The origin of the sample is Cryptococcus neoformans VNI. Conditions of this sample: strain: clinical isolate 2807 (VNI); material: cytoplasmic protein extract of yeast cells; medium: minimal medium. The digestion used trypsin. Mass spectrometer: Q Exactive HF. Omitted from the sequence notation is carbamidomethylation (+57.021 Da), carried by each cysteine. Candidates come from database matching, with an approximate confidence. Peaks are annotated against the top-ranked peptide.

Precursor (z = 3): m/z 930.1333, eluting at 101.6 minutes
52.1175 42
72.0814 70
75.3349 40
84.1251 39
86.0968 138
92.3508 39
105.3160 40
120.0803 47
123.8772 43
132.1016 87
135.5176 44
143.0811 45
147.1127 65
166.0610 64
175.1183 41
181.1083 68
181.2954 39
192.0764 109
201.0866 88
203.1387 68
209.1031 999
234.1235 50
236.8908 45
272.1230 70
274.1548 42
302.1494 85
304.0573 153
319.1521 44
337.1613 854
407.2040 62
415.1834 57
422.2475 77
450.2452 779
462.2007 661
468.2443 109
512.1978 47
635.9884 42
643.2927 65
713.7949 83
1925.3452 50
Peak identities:
175.12 y1
209.10 b2
337.16 b3
450.25 b4
274.15 b5(2+)
319.15 b3-H2O
181.11 a2
422.25 a4
72.08 Imm-V
86.10 Imm-L/I
Peptide: AHQIPLADVASNSEHLQLLENWM(ox)R - tentative